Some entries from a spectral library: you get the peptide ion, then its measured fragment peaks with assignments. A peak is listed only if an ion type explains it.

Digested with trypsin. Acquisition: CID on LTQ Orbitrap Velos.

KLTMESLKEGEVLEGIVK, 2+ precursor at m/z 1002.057
(416.286 0.39) y4
(545.328 0.24) y5
(603.314 0.27) b5
(658.411 0.28) y6
(690.347 0.14) b6
(757.482 0.35) y7
(785.420 0.21) b7-H2O
(803.430 0.77) b7
(822.928 0.27) b15^2
(870.463 0.23) b16-H2O^2
(872.462 0.21) y16-H2O^2
(879.469 0.76) b16^2
(881.469 0.66) y16^2
(886.527 0.12) y8
(919.999 0.23) b17-H2O^2
(929.005 0.92) b17^2
(931.527 0.70) b8
(938.009 0.64) y17^2
(943.546 0.98) y9
(1042.560 0.35) b9-H2O
(1054.582 0.20) y10-H2O
(1060.572 0.40) b9
(1072.587 1.00) y10
(1200.681 0.65) y11
(1246.636 0.28) b11
(1313.763 0.27) y12
(1345.702 0.31) b12
(1400.797 0.54) y13
(1458.782 0.28) b13
(1529.840 0.17) y14
(1587.829 0.54) b14
(1757.917 0.16) b16
Match probability: 0.99

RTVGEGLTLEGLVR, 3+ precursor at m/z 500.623
(274.187 0.24) y2
(343.713 0.12) y6^2
(387.271 0.11) y3
(394.238 0.27) y7^2
(407.724 0.29) b8^2
(444.293 0.86) y4
(455.261 0.77) b9-H2O^2
(464.266 0.35) b9^2
(519.782 0.31) b10-H2O^2
(528.788 1.00) b10^2
(557.297 0.15) b11^2
(573.335 0.73) y5
(613.840 0.33) b12^2
(663.375 0.25) b13^2
(686.419 0.18) y6
(713.394 0.14) b7
(787.464 0.12) y7
Match probability: 0.99